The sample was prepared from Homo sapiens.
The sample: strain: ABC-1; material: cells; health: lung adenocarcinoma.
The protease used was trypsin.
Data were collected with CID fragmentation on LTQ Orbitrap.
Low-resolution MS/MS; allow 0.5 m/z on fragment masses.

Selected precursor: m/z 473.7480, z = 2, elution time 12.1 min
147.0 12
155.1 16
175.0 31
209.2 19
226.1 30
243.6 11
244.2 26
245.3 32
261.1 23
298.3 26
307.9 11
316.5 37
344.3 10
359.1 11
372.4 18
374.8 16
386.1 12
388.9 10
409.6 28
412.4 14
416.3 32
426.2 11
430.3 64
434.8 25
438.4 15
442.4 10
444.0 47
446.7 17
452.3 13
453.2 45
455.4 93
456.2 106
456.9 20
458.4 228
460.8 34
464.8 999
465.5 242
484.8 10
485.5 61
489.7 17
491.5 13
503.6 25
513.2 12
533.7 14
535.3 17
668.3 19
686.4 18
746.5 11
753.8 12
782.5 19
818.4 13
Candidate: EADKEINK
Match confidence: 98%
Other contenders: n/a
Formula: C39H67N11O16 | Theoretical neutral mass: 945.4767 Da | Mass error: +5.0 ppm | Intensity explained: 45% | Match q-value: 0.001 | From protein: Protein PBDC1 (PBDC1, Q9BVG4) | Position in protein: 220-227 | Taxon: Homo sapiens | Observed mass: 945.481 Da | Order not shown by the fragments: E1-K4, E5-I6, N7-K8
Interpreted peaks:
261.1	y2 +NK
503.6	y4 +EI
244.2	y2-NH3
485.5	y4-H2O
298.3	b3-H2O
416.3	a4
464.8	p-H2O++